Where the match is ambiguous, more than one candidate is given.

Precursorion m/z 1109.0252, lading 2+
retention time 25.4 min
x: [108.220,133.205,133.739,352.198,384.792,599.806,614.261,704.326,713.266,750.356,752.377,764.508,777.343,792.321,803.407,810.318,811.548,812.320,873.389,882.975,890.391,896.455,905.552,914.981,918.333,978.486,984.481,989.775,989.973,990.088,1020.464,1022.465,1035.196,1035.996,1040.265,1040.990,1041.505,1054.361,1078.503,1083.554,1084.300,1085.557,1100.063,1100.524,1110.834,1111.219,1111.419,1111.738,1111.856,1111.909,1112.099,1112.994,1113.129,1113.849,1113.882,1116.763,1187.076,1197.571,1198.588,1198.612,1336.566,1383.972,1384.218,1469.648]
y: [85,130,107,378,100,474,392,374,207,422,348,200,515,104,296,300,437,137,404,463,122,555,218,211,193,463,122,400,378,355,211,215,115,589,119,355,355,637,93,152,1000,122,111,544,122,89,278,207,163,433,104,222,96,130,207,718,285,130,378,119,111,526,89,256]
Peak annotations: 713.27 y6+, 810.32 y7+, 1020.46 y9+, 989.97 y17++, 352.20 b3+, 750.36 b6+, 984.48 b8+, 1083.55 b9+, 1197.57 b10+, 803.41 b14++, 1100.52 prec-NH3++
Best hit: HTLFHNPHVNPLPTGYEDE
Est. probability: 98%
Chemical formula: C100H141N27O31
Calculated mass: 2216.0287 Da
Protein match: Cytochrome c oxidase subunit 6A1, mitochondrial (Cox6a1, P43024)
Taxon: Mus musculus
Neutral mass: 2216.036 Da
Stretches of unproven order: H1-T2, F4-N6, P7-H8, P11-L12, G15-E19

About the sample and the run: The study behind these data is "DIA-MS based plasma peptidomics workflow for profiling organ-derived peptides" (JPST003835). organism=Mus musculus. Sample conditions: material: liver; extract: endogenous peptide extract. The peptides were analyzed without enzymatic digestion. These spectra were measured on timsTOF HT.